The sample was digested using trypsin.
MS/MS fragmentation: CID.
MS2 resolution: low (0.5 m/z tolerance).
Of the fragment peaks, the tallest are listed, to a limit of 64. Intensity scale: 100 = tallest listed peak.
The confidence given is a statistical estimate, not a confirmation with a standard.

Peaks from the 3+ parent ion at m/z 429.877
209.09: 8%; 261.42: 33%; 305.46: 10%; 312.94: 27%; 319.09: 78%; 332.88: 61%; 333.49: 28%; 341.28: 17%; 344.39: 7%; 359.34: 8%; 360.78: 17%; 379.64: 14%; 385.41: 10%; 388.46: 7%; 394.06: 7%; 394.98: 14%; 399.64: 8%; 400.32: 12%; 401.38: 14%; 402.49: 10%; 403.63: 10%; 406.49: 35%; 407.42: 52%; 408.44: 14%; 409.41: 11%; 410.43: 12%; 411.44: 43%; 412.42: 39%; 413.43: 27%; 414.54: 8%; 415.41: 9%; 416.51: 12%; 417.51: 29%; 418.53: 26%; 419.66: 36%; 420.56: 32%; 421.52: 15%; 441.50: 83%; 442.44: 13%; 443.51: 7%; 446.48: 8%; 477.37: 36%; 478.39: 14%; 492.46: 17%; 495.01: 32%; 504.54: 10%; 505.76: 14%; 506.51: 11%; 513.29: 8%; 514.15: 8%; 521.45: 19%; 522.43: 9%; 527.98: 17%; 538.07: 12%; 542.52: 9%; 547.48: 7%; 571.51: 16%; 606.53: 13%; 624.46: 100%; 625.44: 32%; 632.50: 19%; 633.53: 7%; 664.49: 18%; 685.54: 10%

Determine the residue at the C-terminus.
Lysine (K).

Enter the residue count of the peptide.
Peptide length = 11 residues.

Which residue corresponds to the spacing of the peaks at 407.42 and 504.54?
The separation is 97.12, consistent with proline (P) at residue mass 97.05.

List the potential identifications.
AHVVPC[+57.0215]FD[+57.0215]ASK
Certainty: highly likely, 90%

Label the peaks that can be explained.
209.09 b_2 | 305.46 y_3 | 312.94 y_5(2+) | 332.88 b_6(2+) | 406.49 b_7(2+) or y_10(3+) | 407.42 b_4 | 408.44 b_4 isotope | 441.50 y_7(2+) | 477.37 y_4 | 478.39 y_4 isotope | 492.46 b_8(2+) | 504.54 b_5 | 527.98 b_9(2+) | 571.51 b_10(2+) | 624.46 y_5 | 625.44 y_5 isotope | 664.49 b_6

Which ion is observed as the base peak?
m/z: 624.46 | Ion: y_5 | Description: the last 5 residues (FDASK), charge 1+

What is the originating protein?
Filamin-A (FLNA, P21333), residues 1152 to 1162.